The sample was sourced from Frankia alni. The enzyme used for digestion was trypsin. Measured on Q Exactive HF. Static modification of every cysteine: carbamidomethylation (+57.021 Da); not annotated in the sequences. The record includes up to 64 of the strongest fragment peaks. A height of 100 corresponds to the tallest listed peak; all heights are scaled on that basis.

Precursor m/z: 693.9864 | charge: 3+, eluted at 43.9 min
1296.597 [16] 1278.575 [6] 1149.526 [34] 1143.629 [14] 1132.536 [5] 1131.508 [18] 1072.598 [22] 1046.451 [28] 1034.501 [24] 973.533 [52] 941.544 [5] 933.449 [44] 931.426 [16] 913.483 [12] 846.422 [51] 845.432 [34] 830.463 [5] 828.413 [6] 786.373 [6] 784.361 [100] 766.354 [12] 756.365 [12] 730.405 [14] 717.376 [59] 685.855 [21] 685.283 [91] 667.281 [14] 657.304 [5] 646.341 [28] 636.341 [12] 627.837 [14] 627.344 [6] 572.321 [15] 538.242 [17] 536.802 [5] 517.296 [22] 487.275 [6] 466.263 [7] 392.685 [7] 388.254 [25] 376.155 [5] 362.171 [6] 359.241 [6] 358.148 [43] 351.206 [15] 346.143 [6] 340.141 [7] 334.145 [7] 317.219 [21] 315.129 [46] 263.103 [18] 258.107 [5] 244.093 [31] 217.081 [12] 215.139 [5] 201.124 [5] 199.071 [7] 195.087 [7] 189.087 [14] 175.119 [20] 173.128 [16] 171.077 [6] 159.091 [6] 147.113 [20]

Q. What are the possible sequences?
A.
1. HGYPTEVFDTSEAEEAGLK, probability 0.99

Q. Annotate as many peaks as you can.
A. 784.361 = b7, 685.283 = b6, 717.376 = y7, 846.422 = y8, 933.449 = y9, 358.148 = b3, 1149.526 = y11, 646.341 = y6, 1046.451 = b9, 388.254 = y4, 1034.501 = y10, 517.296 = y5, 317.219 = y3, 147.113 = y1, 263.103 = int(FD), 1131.508 = y11-H2O, 538.242 = b5-H2O, 1296.597 = y12, 931.426 = b8, 667.281 = b6-H2O, 189.087 = int(TS), 756.365 = a7, 217.081 = int(DT), 766.354 = b7-H2O, 334.145 = b6-H2O(2+), 199.071 = int(DT-H2O), 195.087 = b2, 392.685 = b7(2+), 340.141 = b3-H2O, 1278.575 = y12-H2O, 171.077 = int(TS-H2O), 828.413 = y8-H2O, 362.171 = int(YPT), 258.107 = int(EAG)

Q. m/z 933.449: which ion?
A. Peak at m/z 933.449, assigned y9: the last 9 residues (SEAEEAGLK), charge 1+.

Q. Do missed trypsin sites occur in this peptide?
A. None.